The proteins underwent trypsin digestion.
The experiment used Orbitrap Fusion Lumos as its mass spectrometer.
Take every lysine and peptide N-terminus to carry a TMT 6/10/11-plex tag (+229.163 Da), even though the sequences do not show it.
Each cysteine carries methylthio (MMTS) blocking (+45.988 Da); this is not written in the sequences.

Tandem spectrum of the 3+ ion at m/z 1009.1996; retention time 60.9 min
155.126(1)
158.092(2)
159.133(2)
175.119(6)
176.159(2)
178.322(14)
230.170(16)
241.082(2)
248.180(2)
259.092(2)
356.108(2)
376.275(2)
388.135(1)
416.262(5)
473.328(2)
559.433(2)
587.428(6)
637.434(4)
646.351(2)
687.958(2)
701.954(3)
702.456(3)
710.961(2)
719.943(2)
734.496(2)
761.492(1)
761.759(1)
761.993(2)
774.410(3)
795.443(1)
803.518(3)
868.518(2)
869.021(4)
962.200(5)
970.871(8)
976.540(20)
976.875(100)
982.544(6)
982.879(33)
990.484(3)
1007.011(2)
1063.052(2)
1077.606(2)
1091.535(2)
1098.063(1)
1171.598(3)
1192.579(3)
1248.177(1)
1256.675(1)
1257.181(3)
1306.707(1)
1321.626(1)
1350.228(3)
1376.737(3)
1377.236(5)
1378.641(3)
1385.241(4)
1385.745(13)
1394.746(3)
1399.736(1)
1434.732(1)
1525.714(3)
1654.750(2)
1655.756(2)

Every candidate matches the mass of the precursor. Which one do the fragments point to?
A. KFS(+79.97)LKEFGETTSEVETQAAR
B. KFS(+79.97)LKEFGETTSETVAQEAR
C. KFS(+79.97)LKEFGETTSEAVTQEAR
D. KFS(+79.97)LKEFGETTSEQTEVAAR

KFS(+79.97)LKEFGETTSEQTEVAAR, option D. A count of matched b and y ions gives 12 for A, 12 for B, 12 for C and 14 for D.

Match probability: 99%
Labelled peaks: parent-H3PO4^3 (976.540); cleaved tag (230.170); y1 (175.119); b1 (587.428); y4 (416.262); b5-H3PO4^2 (637.434); b9-H3PO4^2 isotope (869.021); y14 (1525.714); y9 (990.484); y11 (1192.579); y7 (774.410); y13 (1378.641); b6-H3PO4^2 isotope (702.456); b3-H3PO4 (803.518); b16-H3PO4^2 isotope (1257.181); b6-H3PO4^2 (701.954); y17^2 (1063.052); y15 isotope (1655.756); b9-H3PO4^2 (868.518); a1 (559.433); y15 (1654.750); y1-NH3 (158.092); y6 (646.351); y10 (1091.535); b13-H3PO4^2 (1077.606); b2 (734.496); b16-H3PO4^2 (1256.675); y12 (1321.626)